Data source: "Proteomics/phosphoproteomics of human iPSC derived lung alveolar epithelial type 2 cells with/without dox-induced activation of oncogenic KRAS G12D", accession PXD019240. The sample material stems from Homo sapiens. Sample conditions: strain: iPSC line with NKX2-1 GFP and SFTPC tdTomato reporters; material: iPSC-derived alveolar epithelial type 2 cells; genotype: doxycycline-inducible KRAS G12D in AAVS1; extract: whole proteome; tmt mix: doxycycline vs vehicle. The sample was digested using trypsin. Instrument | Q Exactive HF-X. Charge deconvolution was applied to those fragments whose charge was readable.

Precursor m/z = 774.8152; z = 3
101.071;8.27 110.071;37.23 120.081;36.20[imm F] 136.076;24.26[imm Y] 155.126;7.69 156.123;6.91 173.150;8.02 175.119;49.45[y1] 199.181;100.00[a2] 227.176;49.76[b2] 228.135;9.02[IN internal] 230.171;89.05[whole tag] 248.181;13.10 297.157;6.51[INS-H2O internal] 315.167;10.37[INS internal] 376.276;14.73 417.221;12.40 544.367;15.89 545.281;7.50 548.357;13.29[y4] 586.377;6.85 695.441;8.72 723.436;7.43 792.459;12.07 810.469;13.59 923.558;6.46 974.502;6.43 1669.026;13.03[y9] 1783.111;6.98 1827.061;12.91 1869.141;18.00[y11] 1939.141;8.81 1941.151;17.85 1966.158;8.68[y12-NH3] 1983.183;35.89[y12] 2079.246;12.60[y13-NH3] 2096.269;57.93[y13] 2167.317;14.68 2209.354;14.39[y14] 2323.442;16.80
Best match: LIINSLYK(tmt)NK(tmt)EIFLR (99%)
Modified residues: a TMT 6/10/11-plex tag on K8 and a TMT 6/10/11-plex tag on K10 | Cleavages seen: 7 of 14 | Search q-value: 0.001 | Species: Homo sapiens | Residues the ladder does not order: S5-L6, Y7-E11, I12-L14